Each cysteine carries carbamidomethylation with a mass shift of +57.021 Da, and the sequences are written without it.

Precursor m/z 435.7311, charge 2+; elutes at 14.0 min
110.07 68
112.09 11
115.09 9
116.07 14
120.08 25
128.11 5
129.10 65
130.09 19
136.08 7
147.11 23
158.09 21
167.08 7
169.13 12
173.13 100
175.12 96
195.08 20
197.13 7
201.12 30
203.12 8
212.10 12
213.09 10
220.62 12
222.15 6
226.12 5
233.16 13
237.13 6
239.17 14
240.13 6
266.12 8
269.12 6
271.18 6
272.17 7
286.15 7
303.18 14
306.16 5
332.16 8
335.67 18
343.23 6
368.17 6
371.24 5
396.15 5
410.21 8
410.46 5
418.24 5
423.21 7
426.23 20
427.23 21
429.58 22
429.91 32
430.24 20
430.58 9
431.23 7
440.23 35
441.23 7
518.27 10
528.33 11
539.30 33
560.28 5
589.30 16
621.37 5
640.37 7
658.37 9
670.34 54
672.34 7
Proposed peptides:
#1 SLMVHQR, almost certain
Modified residues: none
Formula: C36H63N13O10S
Calculated mass: 869.4542 Da
Error: -7.5 ppm
Backbone bonds with an ion: 5 of 6
Order not shown by the fragments: S1-L2
Annotation: 110.07 imm(H) | 112.09 imm(R-NH3) | 158.09 y1-NH3 | 173.13 a2 | 175.12 y1 | 201.12 b2 | 237.13 int(VH) | 266.12 int(HQ) | 286.15 y2-NH3 | 303.18 y2 | 332.16 b3 | 335.67 y5++ | 368.17 int(MVH) | 423.21 y3-NH3 | 431.23 b4 | 440.23 y3 | 539.30 y4 | 670.34 y5

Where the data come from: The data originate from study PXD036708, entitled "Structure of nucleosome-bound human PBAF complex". The sample analysed here came from Homo sapiens. Sample conditions: strain: Expi293F; material: purified recombinant PBAF complex bound to acetylated nucleosome; treatment: DSS cross-linking with ADP-BeF3. Proteins were digested with trypsin. Measured on Q Exactive (HCD).